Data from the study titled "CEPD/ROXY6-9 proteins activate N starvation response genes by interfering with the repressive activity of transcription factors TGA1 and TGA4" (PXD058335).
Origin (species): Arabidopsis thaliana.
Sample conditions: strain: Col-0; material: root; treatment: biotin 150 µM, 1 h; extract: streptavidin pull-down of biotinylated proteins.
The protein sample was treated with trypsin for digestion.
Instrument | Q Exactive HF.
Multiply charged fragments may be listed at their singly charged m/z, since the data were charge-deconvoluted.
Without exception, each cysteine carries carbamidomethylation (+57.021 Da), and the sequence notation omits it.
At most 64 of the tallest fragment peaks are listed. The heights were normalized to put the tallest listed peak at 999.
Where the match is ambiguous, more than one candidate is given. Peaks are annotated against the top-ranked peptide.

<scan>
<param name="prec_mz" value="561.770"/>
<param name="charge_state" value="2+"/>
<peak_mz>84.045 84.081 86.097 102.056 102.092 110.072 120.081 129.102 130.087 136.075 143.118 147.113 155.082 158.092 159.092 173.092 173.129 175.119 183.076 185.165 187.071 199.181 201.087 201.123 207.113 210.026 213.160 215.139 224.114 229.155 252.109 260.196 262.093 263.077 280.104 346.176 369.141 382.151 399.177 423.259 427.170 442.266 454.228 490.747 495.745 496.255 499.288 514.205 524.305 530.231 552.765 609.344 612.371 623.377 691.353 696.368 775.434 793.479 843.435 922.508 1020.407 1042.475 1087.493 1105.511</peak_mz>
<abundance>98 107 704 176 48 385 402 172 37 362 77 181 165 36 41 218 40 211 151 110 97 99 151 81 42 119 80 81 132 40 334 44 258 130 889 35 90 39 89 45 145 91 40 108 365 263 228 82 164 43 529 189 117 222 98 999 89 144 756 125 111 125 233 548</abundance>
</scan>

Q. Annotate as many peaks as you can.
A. 175.119 = y1, 496.255 = y4, 609.344 = y5, 696.368 = y6, 843.435 = y7, 490.747 = y8(2+), 280.104 = b2, 427.170 = b3, 514.205 = b4, 158.092 = y1-NH3, 262.093 = b2-H2O, 263.077 = b2-NH3, 252.109 = a2, 399.177 = a3, 552.765 = precursor-H2O(2+), 173.129 = int SL-CO, 201.123 = int SL, 86.097 = Imm-L/I, 110.072 = Imm-H, 120.081 = Imm-F

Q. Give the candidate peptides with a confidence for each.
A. [Formyl]-NHFSLSSFR
How sure: probable

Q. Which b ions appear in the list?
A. b2, b3 and b4.

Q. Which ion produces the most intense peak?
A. m/z 696.368 represents y6, namely the last 6 residues (SLSSFR), charge 1+.

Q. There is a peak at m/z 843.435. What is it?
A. It is y7 at m/z 843.435: the last 7 residues (FSLSSFR), charge 1+.

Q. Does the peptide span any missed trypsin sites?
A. Missed sites: 0.